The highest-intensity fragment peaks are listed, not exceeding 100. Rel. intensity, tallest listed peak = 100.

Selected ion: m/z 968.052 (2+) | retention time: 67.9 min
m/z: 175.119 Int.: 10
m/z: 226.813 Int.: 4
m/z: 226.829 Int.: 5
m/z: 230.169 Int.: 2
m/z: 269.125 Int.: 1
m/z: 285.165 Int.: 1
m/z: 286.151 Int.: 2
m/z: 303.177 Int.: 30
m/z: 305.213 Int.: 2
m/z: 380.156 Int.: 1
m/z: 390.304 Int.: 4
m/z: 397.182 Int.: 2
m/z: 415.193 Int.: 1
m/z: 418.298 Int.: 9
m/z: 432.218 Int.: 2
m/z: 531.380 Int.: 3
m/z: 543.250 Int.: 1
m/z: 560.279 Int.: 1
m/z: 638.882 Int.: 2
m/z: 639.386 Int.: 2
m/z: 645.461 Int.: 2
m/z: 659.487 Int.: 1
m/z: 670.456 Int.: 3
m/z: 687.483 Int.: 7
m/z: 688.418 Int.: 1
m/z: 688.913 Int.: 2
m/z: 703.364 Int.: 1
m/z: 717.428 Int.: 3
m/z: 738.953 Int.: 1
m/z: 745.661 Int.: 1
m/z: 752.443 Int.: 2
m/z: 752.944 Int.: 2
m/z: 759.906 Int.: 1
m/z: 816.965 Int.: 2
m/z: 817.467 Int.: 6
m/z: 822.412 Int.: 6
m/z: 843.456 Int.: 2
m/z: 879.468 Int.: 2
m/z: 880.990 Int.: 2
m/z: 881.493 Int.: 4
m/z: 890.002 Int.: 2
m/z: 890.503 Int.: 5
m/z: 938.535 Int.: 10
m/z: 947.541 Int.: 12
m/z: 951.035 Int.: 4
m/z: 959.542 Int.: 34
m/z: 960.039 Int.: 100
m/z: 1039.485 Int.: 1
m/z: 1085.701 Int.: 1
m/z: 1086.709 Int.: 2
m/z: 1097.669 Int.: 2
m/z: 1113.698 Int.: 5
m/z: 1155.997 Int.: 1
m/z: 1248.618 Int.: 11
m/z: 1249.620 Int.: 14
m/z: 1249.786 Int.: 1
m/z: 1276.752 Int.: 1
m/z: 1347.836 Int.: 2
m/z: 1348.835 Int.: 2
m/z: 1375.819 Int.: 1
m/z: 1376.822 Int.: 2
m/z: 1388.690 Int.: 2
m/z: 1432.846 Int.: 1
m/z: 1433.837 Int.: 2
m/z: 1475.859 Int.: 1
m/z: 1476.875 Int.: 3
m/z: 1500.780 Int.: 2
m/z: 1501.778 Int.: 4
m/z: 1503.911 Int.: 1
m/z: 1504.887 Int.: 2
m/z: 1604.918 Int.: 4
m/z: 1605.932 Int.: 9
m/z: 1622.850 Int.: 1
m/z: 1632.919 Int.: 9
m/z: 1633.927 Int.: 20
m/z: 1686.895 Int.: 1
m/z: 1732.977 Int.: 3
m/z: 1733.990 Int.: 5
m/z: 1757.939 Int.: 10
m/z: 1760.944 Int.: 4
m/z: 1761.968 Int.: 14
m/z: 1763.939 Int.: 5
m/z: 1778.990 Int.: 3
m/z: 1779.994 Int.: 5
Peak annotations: {"175.119": "y1", "303.177": "y2", "432.218": "y3", "560.279": "y5", "822.412": "y7", "1248.618": "y11", "418.298": "b1", "531.380": "b2", "687.483": "b3", "1113.698": "b7", "1276.752": "b8", "638.882": "b8²⁺", "1375.819": "b9", "688.418": "b9²⁺", "1432.846": "b10", "752.443": "b11²⁺", "1632.919": "b12", "816.965": "b12²⁺", "880.990": "b13²⁺", "285.165": "y2-H2O", "286.151": "y2-NH3", "415.193": "y3-NH3", "543.250": "y5-NH3", "1500.780": "y13-NH3", "670.456": "b3-NH3", "390.304": "a1", "659.487": "a3", "1085.701": "a7", "1347.836": "a9", "959.542": "parent-NH3²⁺", "305.213": "cleaved tag", "639.386": "b8²⁺ isotope", "688.913": "b9²⁺ isotope", "752.944": "b11²⁺ isotope", "881.493": "b13²⁺ isotope", "1249.620": "y11 isotope", "1348.835": "a9 isotope", "1376.822": "b9 isotope"}
Assignment: (tmtpro)-IIRPLSEYVGAEQR
Assignment confidence: 0.99
Other possibilities: none
Molecular formula: C80[13C]7H144N22[15N]2O25
Monoisotopic mass: 1934.0910 Da
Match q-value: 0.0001
Source protein: Citrate synthase (cit, Q6MK98)
Observed mass: 1934.089 Da
Residues the ladder does not order: P4-E7

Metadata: Sample source (organism): Bdellovibrio bacteriovorus HD100. The sample: strain: HD100 and K-12 MG1655; material: cell pellet; genotype: wild type; medium: Ca/HEPES buffer. For digestion, trypsin was used. Measured on Orbitrap Fusion Lumos.